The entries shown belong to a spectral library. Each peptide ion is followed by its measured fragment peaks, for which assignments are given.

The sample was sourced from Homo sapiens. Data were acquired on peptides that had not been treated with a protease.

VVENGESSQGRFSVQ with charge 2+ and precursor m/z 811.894
120.08:30 [imm. F] 126.05:45 127.04:9 127.09:31 129.10:51 130.05:13 [y1-NH3] 136.08:16 138.05:100 143.08:10 144.07:16
144.08:8 147.08:28 [y1] 155.08:15 159.09:10 168.07:37 171.08:20 171.15:60 [a2] 172.07:24 183.15:10 186.08:29
189.09:43 199.14:35 [b2] 201.12:11 204.09:67 226.08:11 229.12:10 [y2-NH3] 246.15:7 [y2] 253.17:8 274.09:9 366.14:12
693.37:15 [y6] 724.39:9 780.94:58 821.42:8 [y7] 908.47:9 [y8] 995.50:25 [y9] 1181.56:15 [y11] 1278.59:8 [y12-NH3] 1295.60:11 [y12] 1424.63:8 [y13]
How sure: 99%